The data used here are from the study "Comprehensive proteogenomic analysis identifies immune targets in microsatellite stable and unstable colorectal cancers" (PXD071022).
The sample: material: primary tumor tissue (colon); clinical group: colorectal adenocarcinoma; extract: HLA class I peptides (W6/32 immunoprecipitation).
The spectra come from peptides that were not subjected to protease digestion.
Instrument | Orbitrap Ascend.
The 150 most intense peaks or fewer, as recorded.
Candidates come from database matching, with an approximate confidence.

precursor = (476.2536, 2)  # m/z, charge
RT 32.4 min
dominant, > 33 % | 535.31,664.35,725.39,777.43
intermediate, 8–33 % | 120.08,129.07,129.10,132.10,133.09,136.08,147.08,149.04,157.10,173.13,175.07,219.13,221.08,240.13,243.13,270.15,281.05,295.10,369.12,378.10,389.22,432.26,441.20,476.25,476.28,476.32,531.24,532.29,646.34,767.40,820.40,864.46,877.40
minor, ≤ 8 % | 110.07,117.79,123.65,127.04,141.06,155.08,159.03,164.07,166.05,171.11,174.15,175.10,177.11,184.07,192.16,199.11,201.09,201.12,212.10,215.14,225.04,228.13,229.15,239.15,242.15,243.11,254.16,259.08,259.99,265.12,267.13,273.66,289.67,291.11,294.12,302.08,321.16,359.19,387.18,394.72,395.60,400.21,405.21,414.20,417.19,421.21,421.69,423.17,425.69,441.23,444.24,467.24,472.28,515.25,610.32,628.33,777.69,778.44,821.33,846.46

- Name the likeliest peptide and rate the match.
  SSIEKTSSL
Match confidence: 0.99

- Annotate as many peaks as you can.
  664.35: y(6), 777.43: y(7), 535.31: y(5), 646.34: b(6), 147.08: a(2), 219.13: y(2), 389.22: y(7)^2, 820.40: b(8), 132.10: y(1), 270.15: b(3)-18, 864.46: y(8), 175.07: b(2), 628.33: b(6)-18, 846.46: y(8)-18, 201.12: y(2)-18, 417.19: b(4), 467.24: precursor-18^2, 359.19: int EKT, 472.28: int IEKT, 778.44: y(7)+i

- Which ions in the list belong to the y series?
  y1, y2, y5, y6, y7 and y8.

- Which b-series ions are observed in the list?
  b2, b4, b6 and b8.